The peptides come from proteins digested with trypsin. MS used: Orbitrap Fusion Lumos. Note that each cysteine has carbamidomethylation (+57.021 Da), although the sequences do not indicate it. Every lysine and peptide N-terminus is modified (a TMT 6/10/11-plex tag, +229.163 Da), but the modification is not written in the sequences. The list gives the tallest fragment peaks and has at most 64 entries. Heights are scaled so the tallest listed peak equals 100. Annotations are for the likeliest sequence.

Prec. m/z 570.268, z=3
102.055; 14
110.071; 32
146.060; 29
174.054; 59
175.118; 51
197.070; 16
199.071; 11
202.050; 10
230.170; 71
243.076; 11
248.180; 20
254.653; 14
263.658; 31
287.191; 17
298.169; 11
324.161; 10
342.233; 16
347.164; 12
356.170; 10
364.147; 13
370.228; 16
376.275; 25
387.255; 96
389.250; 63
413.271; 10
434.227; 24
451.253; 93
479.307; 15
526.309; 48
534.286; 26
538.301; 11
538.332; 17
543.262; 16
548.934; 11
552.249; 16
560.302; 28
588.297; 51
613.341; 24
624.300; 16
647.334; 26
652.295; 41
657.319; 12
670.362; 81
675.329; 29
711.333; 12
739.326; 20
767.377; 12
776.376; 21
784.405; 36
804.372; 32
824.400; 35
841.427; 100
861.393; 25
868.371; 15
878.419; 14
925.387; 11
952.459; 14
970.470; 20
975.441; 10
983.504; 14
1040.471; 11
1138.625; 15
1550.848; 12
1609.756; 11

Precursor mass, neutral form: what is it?
A neutral mass of 1707.782 Da follows from (m/z − 1.00728) × 3.

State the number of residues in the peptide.
A total of 13 residues.

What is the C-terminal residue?
The residue is arginine (R).

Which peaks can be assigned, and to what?
175.118,y1+
389.250,y3+
526.309,y4+
263.658,y4++
613.341,y5+
670.362,y6+
784.405,y7+
841.427,y8+
970.470,y9+
287.191,b1+
434.227,b2+
652.295,b3+
739.326,b4+
868.371,b5+
925.387,b6+
254.653,y4-H2O++
298.169,y5-H2O++
767.377,y7-NH3+
824.400,y8-NH3+
952.459,y9-H2O+
1040.471,y10-NH3+
370.228,b2-CH4SO+
588.297,b3-CH4SO+
675.329,b4-CH4SO+
804.372,b5-CH4SO+
861.393,b6-CH4SO+
975.441,b7-CH4SO+
624.300,a3+
711.333,a4+
548.934,p-CH4SO+++
102.055,Imm-E
110.071,Imm-H
230.170,intact tag

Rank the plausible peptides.
GM[Oxidation]W[Dioxidation]SEGNGSHTIR
Assignment confidence: high

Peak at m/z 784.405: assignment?
The ion y7+ accounts for m/z 784.405: the last 7 residues (NGSHTIR), charge 1+.